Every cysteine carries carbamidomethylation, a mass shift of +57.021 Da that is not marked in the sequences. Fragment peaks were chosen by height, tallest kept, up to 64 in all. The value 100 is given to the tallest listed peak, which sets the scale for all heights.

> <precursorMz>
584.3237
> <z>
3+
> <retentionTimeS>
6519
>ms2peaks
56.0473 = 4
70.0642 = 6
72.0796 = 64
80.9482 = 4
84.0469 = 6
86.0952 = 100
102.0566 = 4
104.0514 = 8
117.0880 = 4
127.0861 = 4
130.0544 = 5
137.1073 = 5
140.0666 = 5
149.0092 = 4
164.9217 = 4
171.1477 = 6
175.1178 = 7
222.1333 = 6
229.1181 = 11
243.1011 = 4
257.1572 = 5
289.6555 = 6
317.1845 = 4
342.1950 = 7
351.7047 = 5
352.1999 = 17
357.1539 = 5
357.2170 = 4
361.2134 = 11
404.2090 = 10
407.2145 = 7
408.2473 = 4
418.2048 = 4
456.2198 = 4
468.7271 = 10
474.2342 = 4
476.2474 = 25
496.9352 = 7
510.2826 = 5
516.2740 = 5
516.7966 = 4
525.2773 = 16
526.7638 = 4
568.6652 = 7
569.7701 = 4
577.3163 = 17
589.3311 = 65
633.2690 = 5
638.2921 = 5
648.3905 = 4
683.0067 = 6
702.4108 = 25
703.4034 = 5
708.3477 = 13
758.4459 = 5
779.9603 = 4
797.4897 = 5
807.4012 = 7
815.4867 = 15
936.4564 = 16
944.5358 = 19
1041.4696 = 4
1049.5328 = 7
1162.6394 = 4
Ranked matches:
  THIPQMVELLIDSVR, probability 0.99
Mods: none
Molecular formula: C77H131N21O23S
Theoretical neutral mass: 1749.9447 Da
Explained intensity: 73%
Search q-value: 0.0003
Neutral mass: 1749.949 Da
Residues whose order the peaks leave open: T1-I3, P4-Q5, S13-V14
Assignments:
86.0952 Imm-L/I
589.3311 y5
72.0796 Imm-V
702.4108 y6
476.2474 y4
944.5358 y8
577.3163 b5
352.1999 b3
525.2773 b9^2+
936.4564 b8
815.4867 y7
708.3477 b6
229.1181 int VE
361.2134 y3
468.7271 b8^2+
404.2090 b7^2+
104.0514 Imm-M
807.4012 b7
1049.5328 b9
175.1178 y1
70.0642 Imm-P
351.7047 y6^2+
797.4897 y7-H2O
257.1572 y2-NH3
516.2740 b9-H2O^2+
408.2473 y7^2+
1162.6394 b10

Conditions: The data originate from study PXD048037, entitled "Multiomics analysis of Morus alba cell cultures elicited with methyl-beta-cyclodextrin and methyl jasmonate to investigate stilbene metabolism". The material is from Morus alba. Digested with trypsin. The mass spectrometer used was 6550 iFunnel Q-TOF LC/MS, with CID as the fragmentation method.